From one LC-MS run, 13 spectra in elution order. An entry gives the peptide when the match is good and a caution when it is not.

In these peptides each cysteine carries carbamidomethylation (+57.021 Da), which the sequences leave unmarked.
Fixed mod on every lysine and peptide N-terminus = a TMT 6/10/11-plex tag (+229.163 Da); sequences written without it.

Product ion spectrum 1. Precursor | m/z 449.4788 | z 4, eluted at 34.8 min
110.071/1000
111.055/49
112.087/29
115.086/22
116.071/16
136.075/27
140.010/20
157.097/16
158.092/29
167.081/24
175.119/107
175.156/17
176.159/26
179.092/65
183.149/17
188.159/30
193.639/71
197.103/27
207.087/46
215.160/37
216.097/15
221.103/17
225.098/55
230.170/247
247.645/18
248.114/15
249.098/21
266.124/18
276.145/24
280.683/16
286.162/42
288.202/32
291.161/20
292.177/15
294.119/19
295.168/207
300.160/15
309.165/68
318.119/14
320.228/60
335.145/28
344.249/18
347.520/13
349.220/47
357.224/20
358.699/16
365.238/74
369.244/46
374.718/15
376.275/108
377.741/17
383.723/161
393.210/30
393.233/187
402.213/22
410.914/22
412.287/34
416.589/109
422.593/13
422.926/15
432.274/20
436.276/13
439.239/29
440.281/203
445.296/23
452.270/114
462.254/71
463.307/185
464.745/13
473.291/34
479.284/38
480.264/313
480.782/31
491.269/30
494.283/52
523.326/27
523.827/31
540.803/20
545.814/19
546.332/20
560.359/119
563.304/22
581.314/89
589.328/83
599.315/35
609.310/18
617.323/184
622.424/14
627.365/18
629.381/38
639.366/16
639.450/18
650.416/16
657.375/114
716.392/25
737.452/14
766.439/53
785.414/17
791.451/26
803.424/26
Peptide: YSHVSQHS[Phospho]PSK, almost certain
Calculated monoisotopic mass: 1793.8867 Da
Share of listed intensity explained: 59%
Protein's organism: Homo sapiens
Fragment annotation: H immonium 110.071, b2 480.264, intact tag 230.170, b1 393.233, y2 463.307, b3 617.323, y5-H3PO4²⁺ 383.723, y3 560.359, a2 452.270, y1 376.275, a3 589.328, a1 365.238, b2-H2O 462.254, b3²⁺ 309.165, SH internal 225.098, y5-H3PO4 766.439, SH-H2O internal 207.087, y4-H3PO4 629.381, b3-H2O 599.315, b5-H2O²⁺ 393.210, y7-H3PO4²⁺ 491.269, Y immonium 136.075, SH-CO internal 197.103, b5 803.424, b4 716.392, y2-H2O 445.296, b5²⁺ 402.213, y8-H3PO4²⁺ 540.803, QH internal 266.124, b5-H2O 785.414, b4²⁺ 358.699, y3²⁺ 280.683, SQ internal 216.097, b3-H2O²⁺ 300.160

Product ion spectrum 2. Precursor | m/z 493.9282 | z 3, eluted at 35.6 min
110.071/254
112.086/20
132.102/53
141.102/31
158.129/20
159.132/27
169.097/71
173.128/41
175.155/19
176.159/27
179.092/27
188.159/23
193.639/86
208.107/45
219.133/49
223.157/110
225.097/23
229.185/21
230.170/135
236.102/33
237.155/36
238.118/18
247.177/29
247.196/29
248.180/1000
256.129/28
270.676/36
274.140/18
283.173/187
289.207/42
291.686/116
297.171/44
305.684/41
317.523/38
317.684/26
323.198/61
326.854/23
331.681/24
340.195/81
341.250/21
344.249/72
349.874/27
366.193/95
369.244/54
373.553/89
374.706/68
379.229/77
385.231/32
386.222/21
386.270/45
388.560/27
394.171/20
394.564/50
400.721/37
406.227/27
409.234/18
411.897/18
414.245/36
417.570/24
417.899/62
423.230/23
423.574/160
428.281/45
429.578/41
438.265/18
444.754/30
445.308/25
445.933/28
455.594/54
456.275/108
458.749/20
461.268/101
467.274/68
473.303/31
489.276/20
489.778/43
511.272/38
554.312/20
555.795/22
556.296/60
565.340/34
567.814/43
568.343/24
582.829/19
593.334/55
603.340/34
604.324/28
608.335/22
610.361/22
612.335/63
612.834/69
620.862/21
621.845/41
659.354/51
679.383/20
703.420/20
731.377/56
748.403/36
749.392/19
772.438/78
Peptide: RSEEDEEK, highly likely
Calculated monoisotopic mass: 1478.7618 Da
Share of listed intensity explained: 10%
Protein's organism: Homo sapiens
Fragment annotation: intact tag 230.170, b2-NH3 456.275, b1²⁺ 193.639, y4-H2O 731.377, b1 386.270, b2²⁺ 237.155, b2 473.303, y3²⁺ 317.684, a2 445.308, R-NH3 immonium 112.086, y4 749.392

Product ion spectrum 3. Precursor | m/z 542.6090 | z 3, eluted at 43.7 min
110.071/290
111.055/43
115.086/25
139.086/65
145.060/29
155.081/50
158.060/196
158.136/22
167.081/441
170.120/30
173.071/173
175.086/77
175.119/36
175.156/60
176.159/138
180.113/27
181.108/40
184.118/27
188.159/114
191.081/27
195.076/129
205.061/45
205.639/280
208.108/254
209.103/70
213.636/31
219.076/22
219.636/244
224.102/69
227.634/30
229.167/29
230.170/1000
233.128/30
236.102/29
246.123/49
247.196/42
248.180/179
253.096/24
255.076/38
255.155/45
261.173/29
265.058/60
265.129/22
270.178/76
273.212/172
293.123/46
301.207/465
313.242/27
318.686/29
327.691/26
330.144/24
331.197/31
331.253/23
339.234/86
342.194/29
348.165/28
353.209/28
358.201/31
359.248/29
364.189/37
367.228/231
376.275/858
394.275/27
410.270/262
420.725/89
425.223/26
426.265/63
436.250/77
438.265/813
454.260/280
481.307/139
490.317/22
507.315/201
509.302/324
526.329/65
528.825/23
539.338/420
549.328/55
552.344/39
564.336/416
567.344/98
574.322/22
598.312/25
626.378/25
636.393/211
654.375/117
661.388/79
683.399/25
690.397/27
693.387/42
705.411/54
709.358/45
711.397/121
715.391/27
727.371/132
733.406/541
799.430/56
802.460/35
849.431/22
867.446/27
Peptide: HSLSGSS[Phospho]PGMK, about even; alternatively HSLSGS[Phospho]SPGMK, about even
The fragments leave the site open.
Protein's organism: Homo sapiens
Fragment annotation under the best match: intact tag 230.170, y1 376.275, y3 564.336, H immonium 110.071, b2 454.260, b1 367.228, y2 507.315, b5 711.397, b4 654.375, b3 567.344, a1 339.234, y4 661.388, b2-H2O 436.250, a2 426.265, b3-H2O 549.328, b5-H2O 693.387, y4²⁺ 331.197, b2²⁺ 227.634, b4-H2O²⁺ 318.686, y1-NH3 359.248, b7-H3PO4 867.446, b1²⁺ 184.118, b4²⁺ 327.691, a4 626.378, a5 683.399

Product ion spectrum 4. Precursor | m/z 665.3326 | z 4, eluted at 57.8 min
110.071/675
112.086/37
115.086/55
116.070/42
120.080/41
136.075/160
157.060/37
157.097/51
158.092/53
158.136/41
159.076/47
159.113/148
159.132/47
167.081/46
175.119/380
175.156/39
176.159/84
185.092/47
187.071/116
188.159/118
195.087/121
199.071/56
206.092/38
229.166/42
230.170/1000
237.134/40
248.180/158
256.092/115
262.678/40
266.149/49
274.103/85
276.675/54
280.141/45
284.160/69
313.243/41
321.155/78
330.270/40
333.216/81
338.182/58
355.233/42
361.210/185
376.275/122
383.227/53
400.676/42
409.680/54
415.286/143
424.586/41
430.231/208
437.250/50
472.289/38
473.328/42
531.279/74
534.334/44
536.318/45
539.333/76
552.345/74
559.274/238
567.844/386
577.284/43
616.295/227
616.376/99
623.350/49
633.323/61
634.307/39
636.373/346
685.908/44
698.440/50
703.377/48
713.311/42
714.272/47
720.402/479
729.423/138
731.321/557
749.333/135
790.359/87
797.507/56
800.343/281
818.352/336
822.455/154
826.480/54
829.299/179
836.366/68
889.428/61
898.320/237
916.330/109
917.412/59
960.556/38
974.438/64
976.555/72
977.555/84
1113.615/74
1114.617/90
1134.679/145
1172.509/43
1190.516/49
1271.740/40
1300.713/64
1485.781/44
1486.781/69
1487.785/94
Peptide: MS[Phospho]EGDSVGESVHGKPSVVYR, almost certain
Calculated monoisotopic mass: 2657.2926 Da
Share of listed intensity explained: 70%
Protein's organism: Homo sapiens
Fragment annotation: intact tag 230.170, H immonium 110.071, b5-H3PO4 731.321, y6 720.402, y8²⁺ 567.844, y1 175.119, y9²⁺ 636.373, b6-H3PO4 818.352, b3-H3PO4 559.274, b6-H2O 898.320, b4-H3PO4 616.295, b2-H3PO4 430.231, b1 361.210, b5 829.299, Y immonium 136.075, y13²⁺ 822.455, y8 1134.679, GK internal 415.286, y11²⁺ 729.423, HG internal 195.087, EG internal 187.071, GES-H2O internal 256.092, b6 916.330, GES internal 274.103, a1 333.216, y2-NH3 321.155, y7²⁺ 539.333, HGK internal 552.345, PSV internal 284.160, b8-H3PO4 974.438, y2 338.182, y1-NH3 158.092, PSVV internal 383.227, VG internal 157.097, y3 437.250, b10-H3PO4 1190.516, y5 623.350, PSV-H2O internal 266.149, y6-NH3 703.377, EG-CO internal 159.076, PS internal 185.092, b4 714.272, PS-H2O internal 167.081, y4 536.318, y10²⁺ 685.908, y9³⁺ 424.586, y9 1271.740, VH internal 237.134, R-NH3 immonium 112.086

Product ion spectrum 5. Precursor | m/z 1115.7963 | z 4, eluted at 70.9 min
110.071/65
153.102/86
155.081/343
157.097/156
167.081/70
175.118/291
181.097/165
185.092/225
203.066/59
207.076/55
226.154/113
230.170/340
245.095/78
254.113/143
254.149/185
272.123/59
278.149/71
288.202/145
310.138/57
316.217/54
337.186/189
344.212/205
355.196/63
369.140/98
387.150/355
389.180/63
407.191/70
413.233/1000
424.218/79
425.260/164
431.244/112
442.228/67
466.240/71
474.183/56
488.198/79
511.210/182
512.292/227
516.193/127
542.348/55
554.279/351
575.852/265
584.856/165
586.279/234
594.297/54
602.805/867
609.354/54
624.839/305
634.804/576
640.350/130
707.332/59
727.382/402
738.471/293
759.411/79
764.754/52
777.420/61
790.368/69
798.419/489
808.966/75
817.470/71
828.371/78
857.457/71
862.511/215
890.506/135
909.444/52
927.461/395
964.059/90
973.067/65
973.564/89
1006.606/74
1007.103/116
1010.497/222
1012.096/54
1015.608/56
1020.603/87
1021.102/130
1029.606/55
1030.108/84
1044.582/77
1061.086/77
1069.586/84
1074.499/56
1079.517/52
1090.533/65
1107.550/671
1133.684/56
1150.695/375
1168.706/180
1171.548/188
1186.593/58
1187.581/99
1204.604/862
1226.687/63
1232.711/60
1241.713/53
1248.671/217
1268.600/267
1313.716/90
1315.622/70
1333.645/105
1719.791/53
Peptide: NS[Phospho]PVTKTPPRDLPTIPGVTS[Phospho]PSSDEPPM[Oxidation]EASQSHLR, about even; alternatively NS[Phospho]PVTKTPPRDLPTIPGVTSPSS[Phospho]DEPPM[Oxidation]EASQSHLR, less likely; alternatively NS[Phospho]PVTKTPPRDLPTIPGVT[Phospho]SPSSDEPPM[Oxidation]EASQSHLR, less likely; alternatively NS[Phospho]PVTKTPPRDLPTIPGVTSPS[Phospho]SDEPPM[Oxidation]EASQSHLR, less likely
The fragments leave the site open.
Protein's organism: Homo sapiens
Fragment annotation under the best match: b2-H3PO4 413.233, y11-CH4SO²⁺ 602.805, y11-CH4SO 1204.604, y10-CH4SO 1107.550, y11²⁺ 634.804, y7 798.419, y6 727.382, y8 927.461, PSSD internal 387.150, y10-CH4SO²⁺ 554.279, PG internal 155.081, intact tag 230.170, b7-H2O²⁺ 624.839, y1 175.118, y11 1268.600, y10²⁺ 586.279, y4 512.292, PS internal 185.092, y9-CH4SO 1010.497, b7-H2O 1248.671, b1 344.212, y10 1171.548, PGV internal 254.149, b2 511.210, b7-H3PO4 1168.706, b7-H3PO4²⁺ 584.856, y3 425.260, GV internal 157.097, y2 288.202, PSS-H2O internal 254.113, y5 640.350, PSSDE internal 516.193, y12-CH4SO 1333.645, b14-H3PO4²⁺ 13C 973.564, b15-H2O²⁺ 1069.586, b15-H3PO4²⁺ 13C 1030.108, PM[Oxidation] internal 245.095, PPRD internal 466.240, b11-H3PO4²⁺ 817.470, b11-H2O²⁺ 857.457, PS-H2O internal 167.081, b5-H2O 790.368, H immonium 110.071, b14-H3PO4²⁺ 973.067, PGVT internal 355.196, PSS internal 272.123, b4 707.332, SD internal 203.066, y9 1074.499, b15-H3PO4²⁺ 1029.606, a1 316.217, b4-H3PO4 609.354, y16-CH4SO 1719.791, y8-H2O 909.444

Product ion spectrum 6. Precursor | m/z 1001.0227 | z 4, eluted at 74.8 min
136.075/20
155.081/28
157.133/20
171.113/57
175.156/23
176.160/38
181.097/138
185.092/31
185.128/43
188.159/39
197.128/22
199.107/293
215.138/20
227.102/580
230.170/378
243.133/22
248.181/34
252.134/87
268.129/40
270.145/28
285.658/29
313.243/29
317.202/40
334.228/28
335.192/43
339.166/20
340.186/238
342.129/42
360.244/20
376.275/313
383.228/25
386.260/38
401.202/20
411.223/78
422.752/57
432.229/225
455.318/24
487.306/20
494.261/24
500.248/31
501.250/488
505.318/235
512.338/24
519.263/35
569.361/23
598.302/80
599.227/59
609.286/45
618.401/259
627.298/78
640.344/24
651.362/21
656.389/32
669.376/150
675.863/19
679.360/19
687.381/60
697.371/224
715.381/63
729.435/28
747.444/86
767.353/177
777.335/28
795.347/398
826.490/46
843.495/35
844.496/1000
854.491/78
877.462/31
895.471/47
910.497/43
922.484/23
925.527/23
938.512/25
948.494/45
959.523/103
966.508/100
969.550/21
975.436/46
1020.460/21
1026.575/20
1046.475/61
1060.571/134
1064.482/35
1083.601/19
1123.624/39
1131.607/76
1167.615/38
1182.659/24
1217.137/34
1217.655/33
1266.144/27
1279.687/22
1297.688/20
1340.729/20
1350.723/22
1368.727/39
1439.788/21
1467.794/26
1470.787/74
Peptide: SDS[Phospho]PVPTAPTSGGPKPSTASAVPELATDPELEK, almost certain
Calculated monoisotopic mass: 4000.0538 Da
Share of listed intensity explained: 81%
Protein's organism: Homo sapiens
Fragment annotation: y5 844.496, PE internal 227.102, b3-H3PO4 501.250, b5 795.347, intact tag 230.170, y1 376.275, PT internal 199.107, y3 618.401, PEL internal 340.186, y2 505.318, b2 432.229, b5-H3PO4 697.371, a5 767.353, PT-H2O internal 181.097, y7 1060.571, y6 959.523, b8-H3PO4 966.508, PTA-H2O internal 252.134, y4 747.444, b4-H3PO4 598.302, PELATD internal 627.298, PELA internal 411.223, y8 1131.607, y11 1470.787, b8-H2O 1046.475, b3 599.227, AV internal 171.113, y5²⁺ 422.752, b7-H3PO4 895.471, b7-H2O 975.436, y5-H2O 826.490, b15-H3PO4²⁺ 910.497, LA internal 185.128, DPE internal 342.129, b1 317.202, b21-H3PO4²⁺ 1167.615, b8 1064.482, PS internal 185.092, PTA internal 270.145, GP internal 155.081, b5-H2O 777.335, y4-H2O 729.435, b22²⁺ 1266.144, GPK internal 512.338, PK internal 455.318, GGPK internal 569.361, EL internal 243.133, PV internal 197.128, EL-CO internal 215.138, y2-H2O 487.306, LATD internal 401.202, LA-CO internal 157.133

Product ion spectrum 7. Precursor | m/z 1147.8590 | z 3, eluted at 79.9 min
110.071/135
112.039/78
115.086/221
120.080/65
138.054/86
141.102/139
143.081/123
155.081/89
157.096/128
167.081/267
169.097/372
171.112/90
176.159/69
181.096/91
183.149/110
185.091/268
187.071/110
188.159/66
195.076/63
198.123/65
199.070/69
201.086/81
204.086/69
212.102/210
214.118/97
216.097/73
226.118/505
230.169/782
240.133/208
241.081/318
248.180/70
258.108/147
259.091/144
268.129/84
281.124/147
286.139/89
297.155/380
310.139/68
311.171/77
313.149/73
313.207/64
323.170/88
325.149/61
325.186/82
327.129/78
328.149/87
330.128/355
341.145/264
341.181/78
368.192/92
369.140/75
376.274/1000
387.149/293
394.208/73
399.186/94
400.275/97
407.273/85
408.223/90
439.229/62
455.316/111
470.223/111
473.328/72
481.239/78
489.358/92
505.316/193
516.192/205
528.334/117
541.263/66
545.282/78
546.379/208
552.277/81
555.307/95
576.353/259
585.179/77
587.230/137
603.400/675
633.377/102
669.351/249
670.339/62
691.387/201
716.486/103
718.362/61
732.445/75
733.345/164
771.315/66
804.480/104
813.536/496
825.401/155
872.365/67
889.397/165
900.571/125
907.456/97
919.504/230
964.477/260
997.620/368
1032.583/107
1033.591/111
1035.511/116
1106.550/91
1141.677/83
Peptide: M[Oxidation]QNNSS[Phospho]PSIS[Phospho]PNTSFTSDGSPSPLGGIK, less likely; alternatively M[Oxidation]QNNS[Phospho]SPSIS[Phospho]PNTSFTSDGSPSPLGGIK, less likely; alternatively M[Oxidation]QNNSS[Phospho]PS[Phospho]ISPNTSFTSDGSPSPLGGIK, less likely
The fragments leave the site open.
Fragment annotation under the best match: y1 376.274, intact tag 230.169, y4 603.400, y6 813.536, y8 997.620, b4-CH4SO 669.351, y3 546.379, b6-H3PO4 889.397, b4 733.345, y7 900.571, y5 716.486, b3-CH4SO 555.307, y2 489.358, y6²⁺ 407.273, y10 1141.677, PLGG internal 325.186, PNT internal 313.149, F immonium 120.080

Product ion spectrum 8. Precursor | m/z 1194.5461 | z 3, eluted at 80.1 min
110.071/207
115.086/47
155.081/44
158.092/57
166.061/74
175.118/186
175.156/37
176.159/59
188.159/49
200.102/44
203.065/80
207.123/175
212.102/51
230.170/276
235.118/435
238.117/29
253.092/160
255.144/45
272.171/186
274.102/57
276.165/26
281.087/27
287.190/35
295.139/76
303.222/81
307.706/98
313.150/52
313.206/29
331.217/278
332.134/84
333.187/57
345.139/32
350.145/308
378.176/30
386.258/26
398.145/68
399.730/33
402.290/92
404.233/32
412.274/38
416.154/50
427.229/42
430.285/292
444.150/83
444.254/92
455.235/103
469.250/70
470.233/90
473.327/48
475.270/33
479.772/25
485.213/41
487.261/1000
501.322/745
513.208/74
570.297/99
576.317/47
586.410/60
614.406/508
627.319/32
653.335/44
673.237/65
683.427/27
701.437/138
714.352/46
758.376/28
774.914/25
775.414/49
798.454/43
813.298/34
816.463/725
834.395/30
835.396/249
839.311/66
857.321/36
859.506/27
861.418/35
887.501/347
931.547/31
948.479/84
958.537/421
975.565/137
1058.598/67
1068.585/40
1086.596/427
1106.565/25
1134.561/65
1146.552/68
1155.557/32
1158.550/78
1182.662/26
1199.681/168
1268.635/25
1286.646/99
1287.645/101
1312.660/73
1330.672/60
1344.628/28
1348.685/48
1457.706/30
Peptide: TVAISDAAQLPHDYCTT[Phospho]PGGTLFSTT[Phospho]PGGTR, about even; alternatively TVAISDAAQLPHDY[Phospho]CTTPGGTLFSTT[Phospho]PGGTR, less likely; alternatively TVAISDAAQLPHDYCT[Phospho]TPGGTLFSTT[Phospho]PGGTR, less likely
The fragments leave the site open.
Protein's organism: Homo sapiens
Fragment annotation under the best match: y5 487.261, b3 501.322, b6 816.463, b4 614.406, PH internal 235.118, b9 1086.596, b8 958.537, b7 887.501, PHD internal 350.145, b2 430.285, b1 331.217, intact tag 230.170, H immonium 110.071, y1 175.118, PH-CO internal 207.123, b10 1199.681, HD internal 253.092, b5 701.437, y6-H3PO4 570.297, a2 402.290, y5-NH3 470.233, a1 303.222, SD internal 203.065, PHDY internal 513.208, y5-H2O 469.250, a9 1058.598, PHDYC internal 673.237, a4 586.410, y14-H3PO4 1330.672, y3 333.187, SDA internal 274.102, y1-NH3 158.092, PGGT internal 313.150, PGG internal 212.102, HDY internal 416.154, a3 473.327, AQ internal 200.102, PG internal 155.081, b6-H2O 798.454, b9-H2O 1068.585, b2-H2O 412.274, SDAA internal 345.139, y8-H3PO4 758.376, a7 859.506, b5-H2O 683.427, y2 276.165, b10-NH3 1182.662, b13²⁺ 774.914

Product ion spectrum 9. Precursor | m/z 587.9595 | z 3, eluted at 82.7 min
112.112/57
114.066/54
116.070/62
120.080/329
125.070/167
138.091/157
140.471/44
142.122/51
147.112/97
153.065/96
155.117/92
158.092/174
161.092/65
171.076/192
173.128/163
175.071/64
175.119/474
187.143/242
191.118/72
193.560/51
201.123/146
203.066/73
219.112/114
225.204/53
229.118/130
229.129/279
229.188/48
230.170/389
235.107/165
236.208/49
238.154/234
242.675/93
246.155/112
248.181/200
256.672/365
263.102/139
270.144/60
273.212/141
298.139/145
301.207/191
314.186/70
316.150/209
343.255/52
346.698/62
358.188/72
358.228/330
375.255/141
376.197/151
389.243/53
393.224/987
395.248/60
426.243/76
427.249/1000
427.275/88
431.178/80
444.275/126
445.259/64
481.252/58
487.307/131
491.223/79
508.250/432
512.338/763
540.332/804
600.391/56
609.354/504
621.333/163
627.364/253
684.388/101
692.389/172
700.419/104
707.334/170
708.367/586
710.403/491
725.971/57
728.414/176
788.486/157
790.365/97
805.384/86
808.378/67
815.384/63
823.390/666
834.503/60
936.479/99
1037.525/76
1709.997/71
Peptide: AGS[Phospho]ISTLDSLDFAR, highly likely
Calculated monoisotopic mass: 1760.8549 Da
Share of listed intensity explained: 61%
Protein's organism: Homo sapiens
Fragment annotation: b3-H3PO4 427.249, y3 393.224, b4-H3PO4 540.332, y7 823.390, y6 708.367, y1 175.119, y4 508.250, intact tag 230.170, b2 358.228, F immonium 120.080, y2-NH3 229.129, b5-H3PO4 627.364, LDS internal 316.150, b1 301.207, b6-H3PO4 728.414, y1-NH3 158.092, b5-H2O 707.334, DF-CO internal 235.107, IS-CO internal 173.128, y5 621.333, y3-NH3 376.197, IS internal 201.123, LDS-H2O internal 298.139, a1 273.212, DF internal 263.102, LD internal 229.118, FA internal 219.112, y2 246.155, y8 936.479, y7-H2O 805.384, DSLD internal 431.178, y4-NH3 491.223, y9 1037.525, DS internal 203.066, FA-CO internal 191.118, b6-H2O 808.378, DS-CO internal 175.071

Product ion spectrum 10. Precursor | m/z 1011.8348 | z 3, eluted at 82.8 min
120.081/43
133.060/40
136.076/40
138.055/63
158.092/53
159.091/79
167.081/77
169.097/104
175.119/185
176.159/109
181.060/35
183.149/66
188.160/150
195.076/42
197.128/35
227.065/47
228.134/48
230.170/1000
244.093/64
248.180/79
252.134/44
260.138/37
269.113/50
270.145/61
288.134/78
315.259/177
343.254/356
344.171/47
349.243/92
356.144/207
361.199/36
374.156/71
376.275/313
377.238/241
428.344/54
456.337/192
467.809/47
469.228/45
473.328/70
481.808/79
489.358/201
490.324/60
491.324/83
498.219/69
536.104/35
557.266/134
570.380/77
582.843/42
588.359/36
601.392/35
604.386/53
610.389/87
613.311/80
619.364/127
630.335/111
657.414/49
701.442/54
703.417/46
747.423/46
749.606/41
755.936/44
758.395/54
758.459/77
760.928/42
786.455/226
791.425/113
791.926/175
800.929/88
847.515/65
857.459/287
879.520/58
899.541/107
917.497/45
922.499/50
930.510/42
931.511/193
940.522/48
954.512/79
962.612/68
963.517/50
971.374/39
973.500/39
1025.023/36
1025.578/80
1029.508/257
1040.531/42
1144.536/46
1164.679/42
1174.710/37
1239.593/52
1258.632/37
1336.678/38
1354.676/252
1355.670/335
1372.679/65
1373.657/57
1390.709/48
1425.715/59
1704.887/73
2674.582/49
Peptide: LINSELGS[Phospho]PSRTDPLDGDVQPATWR, more likely than not; alternatively LINSELGSPSRT[Phospho]DPLDGDVQPATWR, less likely; alternatively LINSELGSPS[Phospho]RTDPLDGDVQPATWR, less likely
The fragments leave the site open.
Protein's organism: Homo sapiens
Fragment annotation under the best match: intact tag 230.170, b1 343.254, y12 13C 1355.670, y7 857.459, y9 1029.508, y12 1354.676, b5 786.455, b2 456.337, y1 175.119, a1 315.259, b13-H3PO4²⁺ 13C 791.926, PSRTD internal 557.266, b13-H3PO4²⁺ 791.425, y5 630.335, b6 899.541, b8-H3PO4 1025.578, y5-NH3 613.311, W immonium 159.091, b3 570.380, a5 758.459, PLDGD internal 498.219, PAT internal 270.145, y6 758.395, a2 428.344, y1-NH3 158.092, b4 657.414, y2-NH3 344.171, y10 1144.536, PAT-H2O internal 252.134, y2 361.199

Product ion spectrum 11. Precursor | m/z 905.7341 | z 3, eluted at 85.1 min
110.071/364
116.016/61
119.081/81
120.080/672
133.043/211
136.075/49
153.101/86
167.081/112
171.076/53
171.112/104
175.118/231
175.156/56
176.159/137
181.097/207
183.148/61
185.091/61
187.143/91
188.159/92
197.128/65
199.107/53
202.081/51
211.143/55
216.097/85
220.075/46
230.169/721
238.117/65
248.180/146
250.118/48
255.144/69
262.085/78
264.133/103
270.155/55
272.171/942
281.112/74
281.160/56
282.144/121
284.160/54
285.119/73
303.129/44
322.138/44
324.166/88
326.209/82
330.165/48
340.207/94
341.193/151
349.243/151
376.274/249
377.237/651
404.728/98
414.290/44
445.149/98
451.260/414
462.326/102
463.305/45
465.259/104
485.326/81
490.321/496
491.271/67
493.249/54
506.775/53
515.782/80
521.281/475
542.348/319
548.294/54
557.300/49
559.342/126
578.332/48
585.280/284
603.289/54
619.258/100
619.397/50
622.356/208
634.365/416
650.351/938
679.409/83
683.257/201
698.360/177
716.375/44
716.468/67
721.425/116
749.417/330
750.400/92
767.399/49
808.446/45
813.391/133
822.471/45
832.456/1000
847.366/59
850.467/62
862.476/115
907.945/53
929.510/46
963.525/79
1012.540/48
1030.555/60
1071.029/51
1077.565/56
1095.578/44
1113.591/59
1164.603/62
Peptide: FICVT[Phospho]PTTCSNTIDLPM[Oxidation]S[Phospho]PR, more likely than not; alternatively FICVTPT[Phospho]TCSNTIDLPM[Oxidation]S[Phospho]PR, less likely; alternatively FICVTPTTCSNT[Phospho]IDLPM[Oxidation]S[Phospho]PR, less likely
The fragments leave the site open.
Protein's organism: Homo sapiens
Fragment annotation under the best match: b5-H3PO4 832.456, y2 272.171, b3 650.351, intact tag 230.169, F immonium 120.080, b1 377.237, b2 490.321, b4 749.417, y5-H3PO4 585.280, y1 175.118, C(cam) immonium 133.043, a3 622.356, PT-H2O internal 181.097, y5 683.257, y6-H3PO4 698.360, y3-H3PO4 341.193, a1 349.243, y7-H3PO4 813.391, a4 721.425, PT-CO internal 171.112, a2 462.326, y5-CH4SO 619.258, NT internal 216.097, TC internal 262.085, SNT-H2O internal 285.119, y2-NH3 255.144, LP-CO internal 183.148, b7-H3PO4 1030.555, y7-CH4SO 847.366, LP internal 211.143, PT internal 199.107, SN internal 202.081, TID internal 330.165, b6-H3PO4 929.510, SNT internal 303.129

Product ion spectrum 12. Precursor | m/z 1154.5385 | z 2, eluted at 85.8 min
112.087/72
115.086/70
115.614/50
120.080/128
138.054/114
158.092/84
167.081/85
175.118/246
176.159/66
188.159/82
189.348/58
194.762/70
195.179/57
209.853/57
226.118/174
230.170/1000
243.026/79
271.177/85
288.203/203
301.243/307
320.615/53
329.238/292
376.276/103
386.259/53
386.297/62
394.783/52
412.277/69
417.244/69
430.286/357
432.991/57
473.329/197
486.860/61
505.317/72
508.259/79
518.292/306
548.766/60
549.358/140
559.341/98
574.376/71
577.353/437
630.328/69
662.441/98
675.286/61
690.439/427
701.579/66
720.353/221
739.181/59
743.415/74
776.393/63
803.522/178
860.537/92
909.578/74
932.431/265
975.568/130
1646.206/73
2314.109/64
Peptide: VTFLIGDSM[Oxidation]S[Phospho]PDSDTELR, more likely than not; alternatively VTFLIGDS[Phospho]M[Oxidation]SPDSDTELR, less likely
The fragments leave the site open.
Protein's organism: Homo sapiens
Fragment annotation under the best match: intact tag 230.170, b3 577.353, b4 690.439, b2 430.286, a1 301.243, y4 518.292, b1 329.238, y8 932.431, y1 175.118, y6 720.353, y2 288.203, b5 803.522, a3 549.358, b7 975.568, F immonium 120.080, b3-H2O 559.341, a4 662.441, b6 860.537, y2-NH3 271.177, y1-NH3 158.092, R-NH3 immonium 112.087, b2-H2O 412.277, y3 417.244

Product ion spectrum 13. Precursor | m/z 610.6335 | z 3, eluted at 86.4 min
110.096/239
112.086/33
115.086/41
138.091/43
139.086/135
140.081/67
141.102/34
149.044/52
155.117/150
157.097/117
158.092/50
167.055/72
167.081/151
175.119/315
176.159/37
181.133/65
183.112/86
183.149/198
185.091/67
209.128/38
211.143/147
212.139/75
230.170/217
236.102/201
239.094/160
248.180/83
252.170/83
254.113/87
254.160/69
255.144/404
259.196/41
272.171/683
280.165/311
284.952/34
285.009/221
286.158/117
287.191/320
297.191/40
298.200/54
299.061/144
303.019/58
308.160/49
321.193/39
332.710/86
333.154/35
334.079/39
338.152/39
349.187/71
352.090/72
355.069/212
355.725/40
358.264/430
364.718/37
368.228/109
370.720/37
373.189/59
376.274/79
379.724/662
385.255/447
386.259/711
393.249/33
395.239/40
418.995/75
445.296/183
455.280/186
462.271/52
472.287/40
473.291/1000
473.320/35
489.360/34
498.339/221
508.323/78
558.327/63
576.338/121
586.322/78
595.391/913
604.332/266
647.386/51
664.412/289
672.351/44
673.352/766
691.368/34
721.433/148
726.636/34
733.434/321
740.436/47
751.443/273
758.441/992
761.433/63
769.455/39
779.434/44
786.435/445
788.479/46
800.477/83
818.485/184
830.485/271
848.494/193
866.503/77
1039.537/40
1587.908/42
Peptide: GVSMS[Phospho]LPSS[Phospho]PLLPR, almost certain
Calculated monoisotopic mass: 1828.8762 Da
Share of listed intensity explained: 58%
Protein's organism: Homo sapiens
Fragment annotation: b3 473.291, y5 595.391, b5-H3PO4 673.352, b2 386.259, y2 272.171, y3 385.255, b6-H3PO4 786.435, a2 358.264, y2-NH3 255.144, b1 287.191, y1 175.119, y6-H3PO4 664.412, y7-H3PO4 751.443, b4 604.332, y4 498.339, intact tag 230.170, LP-CO internal 183.149, y8-H3PO4 848.494, b3-H2O 455.280, a3 445.296, PS-H2O internal 167.081, LP internal 211.143, a4 576.338, PS-CO internal 157.097, y3-NH3 368.228, y6-H3PO4²⁺ 332.710, b4-H2O 586.322, PSS[Phospho] internal 352.090, y2-H2O 254.160, PS internal 185.091, y6-NH3²⁺ 373.189, y5²⁺ 298.200, y1-NH3 158.092, a1 259.196, PSS[Phospho]-H2O internal 334.079, R-NH3 immonium 112.086

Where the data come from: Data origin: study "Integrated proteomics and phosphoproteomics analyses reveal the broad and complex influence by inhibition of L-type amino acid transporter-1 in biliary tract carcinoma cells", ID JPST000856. Biological source: Homo sapiens. Sample conditions: strain: KKU-100; material: biliary tract cancer cells; extract: IMAC phosphopeptide enrichment. The peptides result from digestion with trypsin. Run on Q Exactive.